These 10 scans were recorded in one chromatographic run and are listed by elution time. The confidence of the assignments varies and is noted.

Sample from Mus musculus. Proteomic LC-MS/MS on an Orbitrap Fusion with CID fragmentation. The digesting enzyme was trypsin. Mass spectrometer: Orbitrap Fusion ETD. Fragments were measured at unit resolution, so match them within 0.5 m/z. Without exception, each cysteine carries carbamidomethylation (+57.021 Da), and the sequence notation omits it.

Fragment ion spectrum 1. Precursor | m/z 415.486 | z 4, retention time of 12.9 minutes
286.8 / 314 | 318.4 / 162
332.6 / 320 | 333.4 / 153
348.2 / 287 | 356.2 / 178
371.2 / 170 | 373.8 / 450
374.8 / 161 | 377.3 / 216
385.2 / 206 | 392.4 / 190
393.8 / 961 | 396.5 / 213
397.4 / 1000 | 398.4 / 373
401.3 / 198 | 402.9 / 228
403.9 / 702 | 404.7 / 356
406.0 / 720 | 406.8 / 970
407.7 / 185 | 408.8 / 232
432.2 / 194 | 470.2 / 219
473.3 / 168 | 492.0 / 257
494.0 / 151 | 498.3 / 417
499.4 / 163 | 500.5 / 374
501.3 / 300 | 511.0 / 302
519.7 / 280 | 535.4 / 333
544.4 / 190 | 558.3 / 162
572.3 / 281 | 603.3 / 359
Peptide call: KLLDGHPAPASPAKEK
Estimated probability: 90%
Formula: C74H123N21O22
Bonds covered: 3 of 15
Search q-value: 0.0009
Annotation: y_12(3+) (397.4) | y_10(2+) (498.3) | b_6(2+) or y_10(3+) (332.6) | y_5 (572.3) | b_4 (470.2) | b_11(2+) (544.4)

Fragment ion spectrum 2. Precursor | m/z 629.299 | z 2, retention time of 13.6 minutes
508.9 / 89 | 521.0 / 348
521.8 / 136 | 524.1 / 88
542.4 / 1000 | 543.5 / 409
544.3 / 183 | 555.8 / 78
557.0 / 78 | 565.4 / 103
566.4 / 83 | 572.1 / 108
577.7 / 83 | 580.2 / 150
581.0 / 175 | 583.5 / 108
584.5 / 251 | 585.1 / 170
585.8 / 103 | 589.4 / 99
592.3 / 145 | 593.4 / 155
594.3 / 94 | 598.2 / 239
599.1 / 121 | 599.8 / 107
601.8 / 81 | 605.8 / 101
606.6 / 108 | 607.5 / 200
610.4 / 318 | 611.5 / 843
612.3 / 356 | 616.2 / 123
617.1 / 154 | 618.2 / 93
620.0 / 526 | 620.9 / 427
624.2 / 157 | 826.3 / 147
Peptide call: SSPCTTPPSAPR
Estimated probability: 90%
Formula: C51H84N16O19S
Bonds covered: 3 of 11
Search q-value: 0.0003
Annotation: y_10(2+) (542.4) | prec-H2O(2+) (620.0) | y_6 (624.2) | y_8 (826.3) | b_6-H2O (616.2)

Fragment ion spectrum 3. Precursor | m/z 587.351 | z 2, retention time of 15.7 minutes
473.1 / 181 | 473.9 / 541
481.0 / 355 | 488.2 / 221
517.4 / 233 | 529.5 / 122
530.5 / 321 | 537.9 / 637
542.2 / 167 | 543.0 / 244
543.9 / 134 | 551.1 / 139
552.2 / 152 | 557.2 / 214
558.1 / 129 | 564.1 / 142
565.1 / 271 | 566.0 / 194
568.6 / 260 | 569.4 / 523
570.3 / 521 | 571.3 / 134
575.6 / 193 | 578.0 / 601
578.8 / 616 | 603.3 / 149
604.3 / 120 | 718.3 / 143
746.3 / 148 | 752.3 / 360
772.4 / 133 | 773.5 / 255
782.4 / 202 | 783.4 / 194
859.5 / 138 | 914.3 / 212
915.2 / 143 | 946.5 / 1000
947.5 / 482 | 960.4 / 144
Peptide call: VKSLNDITKR
Estimated probability: 99%
Formula: C50H92N16O16
Bonds covered: 6 of 9
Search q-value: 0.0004
Annotation: y_8 (946.5) | y_9(2+) (537.9) | prec-H2O(2+) (578.0) | y_8(2+) (473.9) | y_8 M+1 (947.5) | b_7-H2O (752.3) | y_4 (517.4) | b_5 (542.2) | y_6 (746.3) | y_7 (859.5)

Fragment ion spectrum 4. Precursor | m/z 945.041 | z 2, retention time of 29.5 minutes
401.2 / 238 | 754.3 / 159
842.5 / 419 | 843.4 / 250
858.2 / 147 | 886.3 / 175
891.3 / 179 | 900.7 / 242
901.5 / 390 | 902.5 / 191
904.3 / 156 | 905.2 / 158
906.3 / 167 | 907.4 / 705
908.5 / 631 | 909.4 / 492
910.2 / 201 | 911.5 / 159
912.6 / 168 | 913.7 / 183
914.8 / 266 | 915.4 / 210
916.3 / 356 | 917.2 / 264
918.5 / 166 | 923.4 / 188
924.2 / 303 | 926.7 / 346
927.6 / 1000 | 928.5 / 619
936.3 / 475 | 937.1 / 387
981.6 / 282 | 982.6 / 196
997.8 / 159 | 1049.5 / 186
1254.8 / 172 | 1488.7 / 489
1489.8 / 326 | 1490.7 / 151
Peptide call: LRDNGLLAKPTHGDIIR
Estimated probability: 60%
Annotation: y_8 (908.5) | b_14 (1488.7) | prec-H2O(2+) (936.3) | b_14 M+1 (1489.8) | b_9 (981.6) | y_3 (401.2) | b_9 M+1 (982.6) | a_7 (754.3) | b_16(2+) (858.2)

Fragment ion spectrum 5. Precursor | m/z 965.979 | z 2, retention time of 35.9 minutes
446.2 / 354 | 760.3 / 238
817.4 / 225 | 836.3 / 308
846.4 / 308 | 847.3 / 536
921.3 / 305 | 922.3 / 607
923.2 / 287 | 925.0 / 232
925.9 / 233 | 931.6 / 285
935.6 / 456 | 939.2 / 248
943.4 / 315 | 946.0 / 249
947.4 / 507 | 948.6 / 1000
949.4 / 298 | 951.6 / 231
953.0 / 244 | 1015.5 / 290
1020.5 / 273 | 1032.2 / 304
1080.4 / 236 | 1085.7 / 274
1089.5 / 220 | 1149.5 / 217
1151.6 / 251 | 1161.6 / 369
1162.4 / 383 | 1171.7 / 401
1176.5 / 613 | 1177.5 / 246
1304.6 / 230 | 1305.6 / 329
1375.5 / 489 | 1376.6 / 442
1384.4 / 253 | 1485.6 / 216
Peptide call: ANLEKAQSELSGAADEAAR
Estimated probability: 90%
Formula: C78H131N25O32
Bonds covered: 8 of 18
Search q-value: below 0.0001
Annotation: y_12 (1176.5) | y_9 (847.3) | y_14 (1375.5) | y_14 M+1 (1376.6) | b_11 (1171.7) | y_4 (446.2) | y_10-NH3 or a_9 (943.4) | y_12 M+1 (1177.5) | y_8 (760.3) | y_13 (1304.6) | y_16(2+) (817.4) | y_11 (1089.5) | b_15 (1485.6)

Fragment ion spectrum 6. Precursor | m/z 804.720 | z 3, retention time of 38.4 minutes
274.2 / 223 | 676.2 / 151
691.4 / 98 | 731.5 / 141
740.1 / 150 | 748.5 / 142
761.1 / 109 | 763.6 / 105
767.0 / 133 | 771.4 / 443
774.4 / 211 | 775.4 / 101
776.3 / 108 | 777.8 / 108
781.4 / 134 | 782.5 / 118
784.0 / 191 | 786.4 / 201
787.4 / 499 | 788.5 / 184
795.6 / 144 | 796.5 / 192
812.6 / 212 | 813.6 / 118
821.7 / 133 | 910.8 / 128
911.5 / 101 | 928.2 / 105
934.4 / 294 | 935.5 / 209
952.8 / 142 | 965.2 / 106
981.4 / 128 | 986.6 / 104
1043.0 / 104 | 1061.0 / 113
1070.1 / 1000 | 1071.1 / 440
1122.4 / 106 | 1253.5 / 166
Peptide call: RGDFFYHSENPKYPEVGDVR
Estimated probability: 90%
Formula: C109H154N30O33
Bonds covered: 6 of 19
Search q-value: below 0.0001
Annotation: b_18(2+) (1070.1) | y_7 (771.4) | y_8 or b_15(2+) (934.4) | y_2 (274.2) | b_13-H2O(2+) (812.6) | b_6 (786.4) | b_10 (1253.5) | b_11(2+) (676.2) | b_12(2+) (740.1) | b_13(2+) (821.7) | b_18-H2O(2+) (1061.0) | b_9-NH3 (1122.4)

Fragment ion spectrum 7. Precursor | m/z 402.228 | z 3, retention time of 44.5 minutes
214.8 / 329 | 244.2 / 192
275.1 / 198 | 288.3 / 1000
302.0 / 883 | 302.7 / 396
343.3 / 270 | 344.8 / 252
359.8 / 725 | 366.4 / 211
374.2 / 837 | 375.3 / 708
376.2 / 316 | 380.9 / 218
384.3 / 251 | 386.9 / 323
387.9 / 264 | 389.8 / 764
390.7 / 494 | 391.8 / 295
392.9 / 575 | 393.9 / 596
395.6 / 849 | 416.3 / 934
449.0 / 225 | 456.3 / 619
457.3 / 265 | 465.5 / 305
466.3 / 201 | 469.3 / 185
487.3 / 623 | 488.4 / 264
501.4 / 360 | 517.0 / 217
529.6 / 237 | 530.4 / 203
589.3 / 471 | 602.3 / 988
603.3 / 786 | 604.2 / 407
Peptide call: GREIFDLVQK
Estimated probability: 99%
Formula: C54H89N15O16
Bonds covered: 7 of 9
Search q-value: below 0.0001
Annotation: y_5 (602.3) | b_7(2+) (416.3) | y_5(2+) or b_5(2+) (302.0) | y_3 (374.2) | b_6(2+) (359.8) | y_4 (487.3) | b_4 (456.3) | b_3 (343.3) | y_4 M+1 (488.4) | b_9(2+) (529.6) | y_2 (275.1) | y_4(2+) (244.2) | y_4-H2O (469.3)

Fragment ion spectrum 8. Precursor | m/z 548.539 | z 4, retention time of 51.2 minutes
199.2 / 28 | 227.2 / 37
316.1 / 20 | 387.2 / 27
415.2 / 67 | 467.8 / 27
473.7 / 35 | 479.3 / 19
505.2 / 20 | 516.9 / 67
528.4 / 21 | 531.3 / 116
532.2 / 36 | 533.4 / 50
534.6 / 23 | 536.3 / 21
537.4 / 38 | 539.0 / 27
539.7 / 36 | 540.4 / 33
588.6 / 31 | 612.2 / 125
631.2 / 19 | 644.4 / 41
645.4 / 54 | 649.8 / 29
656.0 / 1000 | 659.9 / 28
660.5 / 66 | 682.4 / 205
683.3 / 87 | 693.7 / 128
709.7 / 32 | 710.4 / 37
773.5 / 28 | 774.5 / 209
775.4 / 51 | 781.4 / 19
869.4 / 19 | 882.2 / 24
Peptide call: (ac)-RCTGQAGPQLRALAGPGWPR
Estimated probability: 45%
Annotation: y_5 (612.2) | b_5 (645.4) | b_1 (199.2) | b_7 (773.5) | b_7(2+) (387.2)

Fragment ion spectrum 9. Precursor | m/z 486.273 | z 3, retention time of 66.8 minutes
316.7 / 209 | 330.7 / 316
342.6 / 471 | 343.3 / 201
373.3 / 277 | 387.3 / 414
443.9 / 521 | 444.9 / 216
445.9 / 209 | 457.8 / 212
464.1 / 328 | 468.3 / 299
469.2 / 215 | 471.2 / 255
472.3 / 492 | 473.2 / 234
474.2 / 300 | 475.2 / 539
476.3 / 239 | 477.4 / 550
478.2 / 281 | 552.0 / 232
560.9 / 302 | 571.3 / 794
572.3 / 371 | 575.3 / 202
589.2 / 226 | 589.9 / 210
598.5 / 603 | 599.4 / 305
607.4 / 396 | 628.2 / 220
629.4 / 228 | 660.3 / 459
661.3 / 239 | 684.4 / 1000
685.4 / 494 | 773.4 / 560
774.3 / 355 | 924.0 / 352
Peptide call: NFVDSPIIVDIPK
Estimated probability: 99%
Formula: C68H109N15O20
Bonds covered: 6 of 12
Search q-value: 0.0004
Annotation: y_6 (684.4) | y_5 (571.3) | y_11(2+) (598.5) | b_7 (773.4) | b_8(2+) (443.9) | y_6 M+1 (685.4) | y_4 (472.3) | y_6(2+) (342.6) | b_6 (660.3) | b_7(2+) (387.3) | b_11(2+) (607.4) | y_5 M+1 (572.3) | b_7 M+1 (774.3) | b_6(2+) (330.7) | b_6 M+1 (661.3)

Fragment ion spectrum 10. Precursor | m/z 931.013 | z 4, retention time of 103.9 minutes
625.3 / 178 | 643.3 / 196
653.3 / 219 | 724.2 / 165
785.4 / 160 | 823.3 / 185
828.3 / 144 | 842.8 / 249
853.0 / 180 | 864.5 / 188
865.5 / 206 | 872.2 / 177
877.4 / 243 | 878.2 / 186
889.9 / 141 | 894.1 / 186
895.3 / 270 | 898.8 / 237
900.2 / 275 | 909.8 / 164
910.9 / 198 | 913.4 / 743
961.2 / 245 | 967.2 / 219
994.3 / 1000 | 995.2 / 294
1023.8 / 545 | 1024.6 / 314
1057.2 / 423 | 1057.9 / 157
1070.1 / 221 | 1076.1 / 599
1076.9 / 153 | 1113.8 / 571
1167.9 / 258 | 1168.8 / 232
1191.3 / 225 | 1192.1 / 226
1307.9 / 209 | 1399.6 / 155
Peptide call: GKPQISTSSSQTPLLQWVLTLSFLLATVAVGIYAM
Estimated probability: 60%
Annotation: b_18-H2O(2+) (961.2) | y_6 (653.3) | y_8 (823.3) | y_7 (724.2) | b_26(2+) (1399.6)